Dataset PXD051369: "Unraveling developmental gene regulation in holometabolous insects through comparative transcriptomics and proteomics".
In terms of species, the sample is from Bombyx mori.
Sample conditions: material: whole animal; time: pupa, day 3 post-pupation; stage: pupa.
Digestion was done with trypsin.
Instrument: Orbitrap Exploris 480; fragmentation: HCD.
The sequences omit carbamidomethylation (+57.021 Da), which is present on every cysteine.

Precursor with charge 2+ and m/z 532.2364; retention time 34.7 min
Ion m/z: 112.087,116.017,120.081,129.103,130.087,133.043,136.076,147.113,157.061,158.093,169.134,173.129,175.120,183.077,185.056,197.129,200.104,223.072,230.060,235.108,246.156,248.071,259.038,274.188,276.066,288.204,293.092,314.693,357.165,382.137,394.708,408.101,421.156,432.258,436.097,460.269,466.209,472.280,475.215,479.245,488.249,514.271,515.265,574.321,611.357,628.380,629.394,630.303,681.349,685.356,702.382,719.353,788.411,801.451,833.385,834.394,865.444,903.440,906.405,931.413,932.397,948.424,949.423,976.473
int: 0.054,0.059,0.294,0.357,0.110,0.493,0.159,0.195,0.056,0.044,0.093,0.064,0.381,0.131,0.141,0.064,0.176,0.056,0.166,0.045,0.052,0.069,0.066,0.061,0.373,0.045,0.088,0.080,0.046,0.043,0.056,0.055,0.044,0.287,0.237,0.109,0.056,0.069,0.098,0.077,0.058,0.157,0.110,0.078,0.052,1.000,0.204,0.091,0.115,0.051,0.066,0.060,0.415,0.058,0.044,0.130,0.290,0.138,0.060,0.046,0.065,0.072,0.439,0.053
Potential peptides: {"CDCPVGTVR": 0.99}
Mods: only the fixed ones; Calculated mass: 1062.4587 Da; Explained intensity: 44%; Bond coverage: 6 of 8; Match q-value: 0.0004; Observed mass: 1062.458 Da; Residues whose order the peaks leave open: P4-V5, G6-T7
Peak labels: y1 175.120, y2 274.188, y4 432.258, y6 628.380, y6++ 314.693, y7 788.411, y7++ 394.708, y8 903.440, b2 276.066, b3 436.097, y1-NH3 158.093, y6-NH3 611.357, a1 133.043, a2 248.071, a3 408.101, int PV-CO 169.134, int PV 197.129, Imm-R-NH3 112.087